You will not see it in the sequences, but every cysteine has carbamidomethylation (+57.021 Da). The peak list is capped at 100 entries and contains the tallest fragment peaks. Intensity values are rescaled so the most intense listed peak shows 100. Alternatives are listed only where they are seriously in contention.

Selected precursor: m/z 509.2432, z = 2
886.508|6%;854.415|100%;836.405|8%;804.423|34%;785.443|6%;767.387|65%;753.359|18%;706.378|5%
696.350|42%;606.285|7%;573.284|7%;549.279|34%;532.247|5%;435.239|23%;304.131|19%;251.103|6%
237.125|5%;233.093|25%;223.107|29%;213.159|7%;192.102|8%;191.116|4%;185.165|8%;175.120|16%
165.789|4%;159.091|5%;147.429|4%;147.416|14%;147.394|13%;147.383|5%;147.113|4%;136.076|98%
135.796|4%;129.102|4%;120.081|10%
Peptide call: YSAFNPYR (0.99)
Elemental formula: C48H64N12O13; Calculated monoisotopic mass: 1016.4716 Da; Species: Trichoplusia ni
Identified fragments: y1 = 175.12 | y3 = 435.24 | y4 = 549.28 | y5 = 696.35 | y6 = 767.39 | y7 = 854.42 | b2 = 251.10 | y4-NH3 = 532.25 | y7-H2O = 836.41 | b2-H2O = 233.09 | b3-H2O = 304.13 | a2 = 223.11 | F immonium = 120.08 | Y immonium = 136.08

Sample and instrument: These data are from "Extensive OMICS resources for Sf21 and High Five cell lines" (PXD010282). The study's record names Spodoptera frugiperda and Trichoplusia ni. Sample conditions: strain: High Five; material: cells; extract: tryptic peptides, high pH reversed-phase prefractionated; method: MaxQuant Andromeda peak list, HCD FTMS. Proteins were cut into peptides with trypsin. Processing: isotope clusters collapsed and converted to charge 1; other peaks left as measured.